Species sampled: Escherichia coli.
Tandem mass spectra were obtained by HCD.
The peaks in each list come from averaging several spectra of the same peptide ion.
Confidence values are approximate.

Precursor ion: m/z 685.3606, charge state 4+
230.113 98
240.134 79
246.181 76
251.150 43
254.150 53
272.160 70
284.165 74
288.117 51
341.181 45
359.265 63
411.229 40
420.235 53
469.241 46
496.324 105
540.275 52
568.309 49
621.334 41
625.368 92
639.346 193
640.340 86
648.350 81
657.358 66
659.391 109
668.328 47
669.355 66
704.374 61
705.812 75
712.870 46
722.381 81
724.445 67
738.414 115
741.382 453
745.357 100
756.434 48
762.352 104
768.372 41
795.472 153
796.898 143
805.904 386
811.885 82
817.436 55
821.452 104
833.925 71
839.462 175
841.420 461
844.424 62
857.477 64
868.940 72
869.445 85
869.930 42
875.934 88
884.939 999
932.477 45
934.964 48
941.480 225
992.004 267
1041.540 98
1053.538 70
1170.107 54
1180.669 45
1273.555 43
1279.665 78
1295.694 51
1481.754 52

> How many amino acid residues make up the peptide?
Length: 26 residues.

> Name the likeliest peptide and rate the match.
  GLTQGTVVTISAEGEDEQKAVEHLVK | near certain, 99%

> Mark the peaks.
y16++ (884.94), y15++ (841.42), y13++ (741.38), y14++ (805.90), y18++ (992.00), y17++ (941.48), b7-H2O (639.35), b9-H2O (839.46), y7 (795.47), y14-H2O++ (796.90), b8-H2O (738.41), y4 (496.32), internal TQ (230.11), y19++ (1041.54), y5 (625.37), y16-H2O++ (875.93), b7-H2O isotope (640.34), y11++ (648.35), y2 (246.18), b3 (272.16), b7 (657.36), b9 (857.48), y3 (359.27), y22++ (1170.11), b3-H2O (254.15), y13 (1481.75), b6-H2O (540.28), internal SAE (288.12), y11 (1295.69), y12++ (712.87), y17-H2O++ (932.48), y10 (1180.67), internal HL (251.15)

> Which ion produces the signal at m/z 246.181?
The ion y2 accounts for m/z 246.181: the last 2 residues (VK), charge 1+.